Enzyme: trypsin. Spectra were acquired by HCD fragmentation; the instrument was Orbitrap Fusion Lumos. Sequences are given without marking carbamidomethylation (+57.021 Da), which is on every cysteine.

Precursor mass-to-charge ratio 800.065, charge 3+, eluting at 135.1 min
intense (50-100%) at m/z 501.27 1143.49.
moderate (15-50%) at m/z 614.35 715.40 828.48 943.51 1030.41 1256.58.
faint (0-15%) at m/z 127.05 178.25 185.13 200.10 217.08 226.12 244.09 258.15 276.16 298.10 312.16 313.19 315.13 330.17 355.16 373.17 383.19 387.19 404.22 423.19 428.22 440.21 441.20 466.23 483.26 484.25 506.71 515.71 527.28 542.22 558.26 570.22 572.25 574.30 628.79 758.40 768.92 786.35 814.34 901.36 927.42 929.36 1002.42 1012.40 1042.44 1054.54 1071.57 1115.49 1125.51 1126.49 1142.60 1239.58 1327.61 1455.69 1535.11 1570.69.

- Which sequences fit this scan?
  TDSEHPFSEILAQDLTLPQEK
Match probability: 99%

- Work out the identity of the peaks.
  y2 +EK (276.16), y3 +Q (404.22), y4 +P (501.27), y5 +L (614.35), y6 +T (715.40), y7 +L (828.48), y8 +D (943.51), y9 +Q (1071.57), y10 +A (1142.60), b2 +TD (217.08), b5 +SEH (570.22), b7 +PF (814.34), b8 +S (901.36), b9 +E (1030.41), b9++ (515.71), b10 +I (1143.49), b10++ (572.25), b11 +L (1256.58), b11++ (628.79), b12 +A (1327.61), b13 +Q (1455.69), b14 +D (1570.69), y2-H2O (258.15), y3-NH3 (387.19), y4-H2O (483.26), y4-NH3 (484.25), y9-NH3 (1054.54), y9-H2O++ (527.28), b9-H2O (1012.40), b9-H2O++ (506.71), a5 (542.22), a7 (786.35), a9 (1002.42), int LA (185.13), int AQ (200.10), int PQ (226.12), int QD (244.09), int SEI-H2O (312.16), int AQD (315.13), int SEI (330.17), int PQE (355.16)

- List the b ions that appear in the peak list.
  b2, b5, b7, b8, b9, b10, b11, b12, b13 and b14.

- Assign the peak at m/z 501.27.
  The signal at m/z 501.27 corresponds to y4, namely the last 4 residues (PQEK), charge 1+.

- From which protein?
  Reticulon-like protein (ret-1, G5EDI2), residues 3170 to 3190.

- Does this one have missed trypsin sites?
  It has none.